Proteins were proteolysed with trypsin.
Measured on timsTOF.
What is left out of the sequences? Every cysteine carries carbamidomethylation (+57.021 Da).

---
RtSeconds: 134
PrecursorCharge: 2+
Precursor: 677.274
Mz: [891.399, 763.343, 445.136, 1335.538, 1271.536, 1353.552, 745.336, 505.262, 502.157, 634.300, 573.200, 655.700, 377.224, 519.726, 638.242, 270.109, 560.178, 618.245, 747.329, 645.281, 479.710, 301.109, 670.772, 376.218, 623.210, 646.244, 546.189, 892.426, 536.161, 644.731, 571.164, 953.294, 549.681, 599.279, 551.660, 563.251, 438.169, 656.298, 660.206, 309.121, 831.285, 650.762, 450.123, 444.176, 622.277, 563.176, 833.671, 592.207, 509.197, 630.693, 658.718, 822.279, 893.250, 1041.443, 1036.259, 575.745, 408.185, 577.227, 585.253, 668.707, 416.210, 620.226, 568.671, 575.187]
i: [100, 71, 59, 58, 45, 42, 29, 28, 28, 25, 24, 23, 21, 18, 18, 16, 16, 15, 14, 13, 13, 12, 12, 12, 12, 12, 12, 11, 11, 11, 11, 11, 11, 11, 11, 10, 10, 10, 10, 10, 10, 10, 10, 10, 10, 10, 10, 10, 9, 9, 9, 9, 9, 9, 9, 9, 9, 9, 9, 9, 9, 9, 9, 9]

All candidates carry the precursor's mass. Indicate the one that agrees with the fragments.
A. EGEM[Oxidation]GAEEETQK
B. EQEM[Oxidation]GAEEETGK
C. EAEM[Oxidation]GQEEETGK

Result: A, EGEM[Oxidation]GAEEETQK. Totals of matched b and y ions: 6 for A, 1 for B and 1 for C.

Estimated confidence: near certain
Peak assignments: 376.218 = y3 | 445.136 = b4-H2O | 502.157 = b5-H2O | 505.262 = y4 | 519.726 = y9++ | 573.200 = b6-H2O | 634.300 = y5 | 745.336 = y6-H2O | 763.343 = y6 | 831.285 = b8-H2O | 891.399 = y8